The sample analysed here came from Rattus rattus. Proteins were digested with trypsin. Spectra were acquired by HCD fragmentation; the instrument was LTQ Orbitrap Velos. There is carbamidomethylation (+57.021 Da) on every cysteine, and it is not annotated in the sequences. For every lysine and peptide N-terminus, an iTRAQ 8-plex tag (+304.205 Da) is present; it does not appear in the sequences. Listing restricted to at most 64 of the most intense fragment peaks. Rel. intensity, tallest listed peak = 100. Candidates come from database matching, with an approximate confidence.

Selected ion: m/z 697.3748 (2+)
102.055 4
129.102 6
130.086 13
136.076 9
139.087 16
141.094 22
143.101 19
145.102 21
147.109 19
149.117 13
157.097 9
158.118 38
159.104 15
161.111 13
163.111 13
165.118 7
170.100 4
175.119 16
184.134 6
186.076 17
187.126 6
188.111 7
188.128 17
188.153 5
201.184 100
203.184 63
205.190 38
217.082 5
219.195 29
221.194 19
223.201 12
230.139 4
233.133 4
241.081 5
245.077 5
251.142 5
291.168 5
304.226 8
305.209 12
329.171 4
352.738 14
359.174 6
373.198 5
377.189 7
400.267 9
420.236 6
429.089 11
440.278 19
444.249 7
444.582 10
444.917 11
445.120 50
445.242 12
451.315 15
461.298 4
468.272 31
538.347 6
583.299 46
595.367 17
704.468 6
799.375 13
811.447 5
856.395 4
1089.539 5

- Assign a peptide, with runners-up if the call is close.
  YDTDGSK 99%

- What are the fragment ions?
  {"583.30": "b2", "468.27": "b1", "440.28": "a1", "595.37": "y3", "451.32": "y1", "799.38": "b4", "305.21": "intact tag", "136.08": "imm(Y)", "538.35": "y2", "811.45": "y5", "856.40": "b5"}

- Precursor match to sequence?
  Error in ppm: +0.3 (calculated m/z 697.3746).